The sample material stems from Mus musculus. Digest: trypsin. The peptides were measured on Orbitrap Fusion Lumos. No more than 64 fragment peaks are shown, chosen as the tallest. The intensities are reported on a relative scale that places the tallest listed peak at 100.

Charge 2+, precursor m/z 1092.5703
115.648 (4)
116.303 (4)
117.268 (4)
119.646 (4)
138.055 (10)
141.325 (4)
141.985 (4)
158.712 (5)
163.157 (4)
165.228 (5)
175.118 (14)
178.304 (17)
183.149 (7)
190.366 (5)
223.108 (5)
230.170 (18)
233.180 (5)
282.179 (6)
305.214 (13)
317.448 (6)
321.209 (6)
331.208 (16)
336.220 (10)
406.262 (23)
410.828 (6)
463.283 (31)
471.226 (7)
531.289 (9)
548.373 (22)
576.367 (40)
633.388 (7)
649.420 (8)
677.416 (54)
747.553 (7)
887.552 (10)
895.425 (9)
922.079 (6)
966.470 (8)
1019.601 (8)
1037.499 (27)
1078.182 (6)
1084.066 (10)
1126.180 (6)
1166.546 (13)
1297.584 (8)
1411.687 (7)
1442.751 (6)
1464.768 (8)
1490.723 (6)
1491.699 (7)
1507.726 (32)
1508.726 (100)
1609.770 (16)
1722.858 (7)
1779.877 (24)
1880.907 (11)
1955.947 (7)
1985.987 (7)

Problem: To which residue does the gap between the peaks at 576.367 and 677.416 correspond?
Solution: Gap: 101.049 | Match: threonine (T) | Residue mass: 101.048

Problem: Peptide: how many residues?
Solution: It contains 19 residues.

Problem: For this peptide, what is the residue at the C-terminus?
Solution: That is arginine (R).

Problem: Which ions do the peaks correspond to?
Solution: 175.118 -> y1, 331.208 -> y3, 531.289 -> y5, 895.425 -> y9, 966.470 -> y10, 1037.499 -> y11, 1166.546 -> y12, 1297.584 -> y13, 1507.726 -> y15, 406.262 -> b1, 463.283 -> b2, 576.367 -> b3, 677.416 -> b4, 887.552 -> b6, 548.373 -> a3, 649.420 -> a4, 471.226 -> int(PLME), 305.214 -> intact tag

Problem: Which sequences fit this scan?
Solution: [TMTpro]-TGLTPLMEAASGGYAEVGR
Probability: 99%
Runners-up: none

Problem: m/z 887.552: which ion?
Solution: mz=887.552; ion=b6; description=the first 6 residues (TGLTPL), charge 1+